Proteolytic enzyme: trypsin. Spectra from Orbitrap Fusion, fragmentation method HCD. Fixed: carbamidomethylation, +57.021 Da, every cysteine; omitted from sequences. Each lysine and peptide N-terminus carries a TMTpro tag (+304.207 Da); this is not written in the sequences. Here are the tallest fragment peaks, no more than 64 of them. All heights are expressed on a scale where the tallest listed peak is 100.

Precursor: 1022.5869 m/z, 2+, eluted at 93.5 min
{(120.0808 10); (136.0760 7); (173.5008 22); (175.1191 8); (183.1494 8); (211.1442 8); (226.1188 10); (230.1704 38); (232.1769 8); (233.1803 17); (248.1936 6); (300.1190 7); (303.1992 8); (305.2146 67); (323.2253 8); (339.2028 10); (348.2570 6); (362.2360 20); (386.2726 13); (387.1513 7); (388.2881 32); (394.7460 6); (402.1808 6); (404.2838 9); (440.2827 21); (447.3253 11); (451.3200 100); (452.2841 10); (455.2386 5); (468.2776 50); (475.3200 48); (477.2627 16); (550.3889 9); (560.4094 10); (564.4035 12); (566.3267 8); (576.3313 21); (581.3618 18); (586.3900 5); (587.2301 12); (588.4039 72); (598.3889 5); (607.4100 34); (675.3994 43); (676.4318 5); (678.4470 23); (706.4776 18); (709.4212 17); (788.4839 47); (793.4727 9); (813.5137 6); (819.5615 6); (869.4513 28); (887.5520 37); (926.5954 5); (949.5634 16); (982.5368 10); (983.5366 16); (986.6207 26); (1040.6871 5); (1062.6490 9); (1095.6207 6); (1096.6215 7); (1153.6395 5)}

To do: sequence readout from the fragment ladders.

Precursor at m/z 1022.5869 and 2+, hence neutral mass 2043.159 Da.

y ladder from the C-terminus, baseline water + proton = 19.018:
y1 451.3200: +432.3022 = K(+304.21)
y2 564.4035: +113.0835 = L/I
y3 678.4470: +114.0435 = N
y4 793.4727: +115.0257 = D
y? 949.5634: +156.0907 = a gap (could be R, or G + V, in either order)
y? 1062.6490: +113.0856 = L/I
Mass difference, last y ion to MH+: 981.52 = an unassigned stretch

With a proton (1.007) as the starting point, the b ladder from the N-terminus reads:
b1 468.2776: +467.2703 = Y with the terminal +304.21
b2 581.3618: +113.0842 = L/I
b3 709.4212: +128.0594 = Q
b4 869.4513: +160.0301 = C(+57.02)
b5 982.5368: +113.0855 = L/I
b6 1095.6207: +113.0839 = L/I

What the steps support is YLQCLL{156.0907}DNLK; they leave the rest open. Leu and Ile weigh the same, so both are written L.

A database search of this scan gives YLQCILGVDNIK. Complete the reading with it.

156.0907: GV, 156.090 by calculation
The whole peptide comes to 2043.168 Da, against 2043.159 measured.

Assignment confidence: 99%
Fragment matches:
- 136.0760: imm(Y)
- 305.2146: tag ion
- 402.1808: internal LQC
- 440.2827: a1
- 451.3200: y1
- 468.2776: b1
- 564.4035: y2
- 581.3618: b2
- 678.4470: y3
- 709.4212: b3
- 793.4727: y4
- 869.4513: b4
- 949.5634: y6
- 982.5368: b5
- 1062.6490: y7
- 1095.6207: b6
- 1096.6215: b6 iso1